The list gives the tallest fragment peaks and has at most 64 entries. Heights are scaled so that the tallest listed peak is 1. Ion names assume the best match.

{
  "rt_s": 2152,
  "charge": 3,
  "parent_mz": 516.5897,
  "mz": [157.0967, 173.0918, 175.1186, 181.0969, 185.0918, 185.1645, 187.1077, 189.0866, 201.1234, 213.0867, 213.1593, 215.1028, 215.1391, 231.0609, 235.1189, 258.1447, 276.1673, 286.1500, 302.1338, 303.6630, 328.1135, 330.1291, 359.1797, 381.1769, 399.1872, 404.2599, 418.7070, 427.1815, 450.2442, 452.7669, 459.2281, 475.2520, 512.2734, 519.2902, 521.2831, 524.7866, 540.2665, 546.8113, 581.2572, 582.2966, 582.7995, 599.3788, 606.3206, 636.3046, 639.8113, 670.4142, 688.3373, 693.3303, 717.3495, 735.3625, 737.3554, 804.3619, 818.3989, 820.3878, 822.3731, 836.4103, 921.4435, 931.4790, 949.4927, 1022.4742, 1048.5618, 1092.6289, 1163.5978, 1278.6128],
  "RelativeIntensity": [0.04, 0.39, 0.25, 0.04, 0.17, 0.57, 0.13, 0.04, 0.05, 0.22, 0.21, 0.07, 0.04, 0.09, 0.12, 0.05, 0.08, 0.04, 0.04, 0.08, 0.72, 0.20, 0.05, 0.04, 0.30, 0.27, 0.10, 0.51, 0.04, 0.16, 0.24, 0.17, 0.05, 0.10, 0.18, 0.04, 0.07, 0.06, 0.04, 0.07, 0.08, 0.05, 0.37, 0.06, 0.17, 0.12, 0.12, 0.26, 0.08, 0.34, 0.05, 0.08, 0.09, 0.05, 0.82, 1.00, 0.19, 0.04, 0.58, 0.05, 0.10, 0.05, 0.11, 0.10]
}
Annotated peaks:
175.1186: y1 +R
276.1673: y2 +T
404.2599: y3 +K
519.2902: y4 +D
606.3206: y5 +S
303.6630: y5²⁺
735.3625: y6 +E
836.4103: y7 +T
418.7070: y7²⁺
949.4927: y8 +I
475.2520: y8²⁺
1048.5618: y9 +V
524.7866: y9²⁺
1163.5978: y10 +D
582.2966: y10²⁺
1278.6128: y11 +D
639.8113: y11²⁺
688.3373: y12²⁺ +P
459.2281: y12³⁺
173.0918: b2 +AT
717.3495: y6-H2O
359.1797: y6-H2O²⁺
818.3989: y7-H2O
931.4790: y8-H2O
581.2572: b6-H2O
185.0918: PD-CO internal
185.1645: VI-CO internal
187.1077: DV-CO internal
213.0867: PD internal
213.1593: VI internal
215.1028: DV internal
215.1391: IT internal
231.0609: DD internal
328.1135: PDD internal
330.1291: DDV internal
427.1815: PDDV internal
540.2665: PDDVI internal
582.7995: y10²⁺ iso1
Rank 1: ATPDDVITESDKTR
Assignment confidence: very high
Modified residues: none
Calculated monoisotopic mass: 1546.7475 Da
Mass error: -0.1 ppm
Matched intensity: 72%
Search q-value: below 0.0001
Order not fixed by the main ion series: A1-T2

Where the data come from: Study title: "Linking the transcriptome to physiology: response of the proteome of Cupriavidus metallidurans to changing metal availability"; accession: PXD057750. The analysed material came from Cupriavidus metallidurans CH34. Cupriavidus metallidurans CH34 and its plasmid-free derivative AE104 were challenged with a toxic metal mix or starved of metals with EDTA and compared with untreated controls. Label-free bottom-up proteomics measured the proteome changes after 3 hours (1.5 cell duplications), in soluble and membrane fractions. Protease for the digest: trypsin. The mass spectrometer used was Orbitrap Exploris 480, with HCD as the fragmentation method.